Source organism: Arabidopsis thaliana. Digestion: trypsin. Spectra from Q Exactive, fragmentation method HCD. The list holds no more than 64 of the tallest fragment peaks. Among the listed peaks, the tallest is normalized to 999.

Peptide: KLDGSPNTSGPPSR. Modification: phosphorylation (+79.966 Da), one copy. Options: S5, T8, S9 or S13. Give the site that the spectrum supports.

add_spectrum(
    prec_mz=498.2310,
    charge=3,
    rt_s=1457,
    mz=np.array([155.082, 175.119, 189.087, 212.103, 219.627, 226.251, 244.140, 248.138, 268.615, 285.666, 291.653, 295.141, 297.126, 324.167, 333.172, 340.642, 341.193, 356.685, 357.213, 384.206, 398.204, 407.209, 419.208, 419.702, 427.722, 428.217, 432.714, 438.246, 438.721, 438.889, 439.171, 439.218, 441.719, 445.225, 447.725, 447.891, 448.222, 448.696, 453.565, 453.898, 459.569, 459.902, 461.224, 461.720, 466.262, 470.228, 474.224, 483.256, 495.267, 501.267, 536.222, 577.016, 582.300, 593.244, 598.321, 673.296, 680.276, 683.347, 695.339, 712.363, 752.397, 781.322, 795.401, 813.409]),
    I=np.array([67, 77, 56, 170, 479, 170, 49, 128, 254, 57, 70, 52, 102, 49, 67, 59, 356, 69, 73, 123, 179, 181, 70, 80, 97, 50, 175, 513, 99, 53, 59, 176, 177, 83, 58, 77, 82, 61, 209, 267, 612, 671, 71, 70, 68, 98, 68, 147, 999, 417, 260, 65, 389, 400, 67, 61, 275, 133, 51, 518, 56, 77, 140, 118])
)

On the basis of y(4)(2+) at 268.615, y(4) at 536.222 and y(5) at 593.244, the site that fits is S13, not S9. Ion evidence (y(4) at 536.222, y(5) at 593.244 and y(6) at 680.276) fits S13, not T8. The ion evidence from b(5) at 501.267, y(5) at 593.244 and b(7) at 712.363 matches a modified S13 and not a modification on S5. The site is S13, that is, KLDGSPNTSGPPS[+79.9663]R.

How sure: 0.99
Peak annotations: 155.082 -> internal-GP; 175.119 -> y(1); 189.087 -> internal-TS; 212.103 -> internal-PN; 219.627 -> y(4)-H3PO4(2+); 244.140 -> y(2)-H3PO4; 248.138 -> y(5)-H3PO4(2+); 268.615 -> y(4)(2+); 291.653 -> y(6)-H3PO4(2+); 297.126 -> y(5)(2+); 340.642 -> y(6)(2+); 341.193 -> y(3)-H3PO4; 356.685 -> b(7)(2+); 357.213 -> b(3); 398.204 -> b(8)-H2O(2+); 407.209 -> b(8)(2+); 438.246 -> y(4)-H3PO4; 439.171 -> y(3); 441.719 -> b(9)-H2O(2+); 447.725 -> y(9)-H3PO4(2+); 470.228 -> b(10)-H2O(2+); 483.256 -> b(5)-H2O; 495.267 -> y(5)-H3PO4; 501.267 -> b(5); 536.222 -> y(4); 582.300 -> y(6)-H3PO4; 593.244 -> y(5); 598.321 -> b(6); 680.276 -> y(6); 683.347 -> y(7)-H3PO4; 695.339 -> b(7)-NH3; 712.363 -> b(7); 781.322 -> y(7); 795.401 -> b(8)-H2O; 813.409 -> b(8)